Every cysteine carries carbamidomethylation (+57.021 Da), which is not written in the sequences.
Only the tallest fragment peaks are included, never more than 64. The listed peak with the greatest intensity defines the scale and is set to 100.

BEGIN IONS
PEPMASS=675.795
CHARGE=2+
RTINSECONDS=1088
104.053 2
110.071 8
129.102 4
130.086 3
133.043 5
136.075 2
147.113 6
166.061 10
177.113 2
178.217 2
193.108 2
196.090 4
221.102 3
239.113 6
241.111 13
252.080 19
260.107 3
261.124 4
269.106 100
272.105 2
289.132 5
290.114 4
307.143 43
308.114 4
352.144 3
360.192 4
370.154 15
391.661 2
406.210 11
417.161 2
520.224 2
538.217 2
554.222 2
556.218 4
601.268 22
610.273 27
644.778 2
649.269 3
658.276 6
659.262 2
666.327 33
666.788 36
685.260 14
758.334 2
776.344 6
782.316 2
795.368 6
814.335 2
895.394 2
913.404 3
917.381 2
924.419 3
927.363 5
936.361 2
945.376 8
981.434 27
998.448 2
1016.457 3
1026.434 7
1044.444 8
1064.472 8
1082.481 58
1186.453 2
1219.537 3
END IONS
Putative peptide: MHTGEEPYVCK [99%]
Modified residues: only the fixed ones
Elemental formula: C57H87N15O19S2
Theoretical neutral mass: 1349.5744 Da
Intensity explained: 87%
Cleavages seen: 10 of 10
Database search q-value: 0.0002
Observed mass: 1349.575 Da
Order taken from the database: none
Fragment matches: [(269.106, "b2"), (1082.481, "y9"), (307.143, "y2"), (666.788, "p-H2O++"), (666.327, "y5"), (610.273, "y10++"), (981.434, "y8"), (601.268, "y10-H2O++"), (370.154, "b3"), (685.260, "b6"), (241.111, "a2"), (406.210, "y3"), (1064.472, "y9-H2O"), (1044.444, "b9"), (110.071, "Imm-H"), (945.376, "b8"), (1026.434, "b9-H2O"), (147.113, "y1"), (795.368, "y6"), (239.113, "int(HT)"), (289.132, "y2-H2O"), (927.363, "b8-H2O"), (133.043, "Imm-C(cam)"), (556.218, "b5"), (129.102, "y1-H2O"), (290.114, "y2-NH3"), (360.192, "int(PYV)"), (261.124, "int(PY)"), (352.144, "b3-H2O"), (1219.537, "y10"), (924.419, "y7"), (221.102, "int(HT-H2O)"), (260.107, "int(VC)"), (1016.457, "a9"), (130.086, "y1-NH3"), (104.053, "Imm-M"), (917.381, "a8"), (520.224, "int(PYVC)"), (417.161, "int(TGEE)"), (391.661, "b7++"), (782.316, "b7"), (136.075, "Imm-Y")]

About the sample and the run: Instrument: Orbitrap Fusion ETD; fragmentation: HCD. Material: synthetic peptides.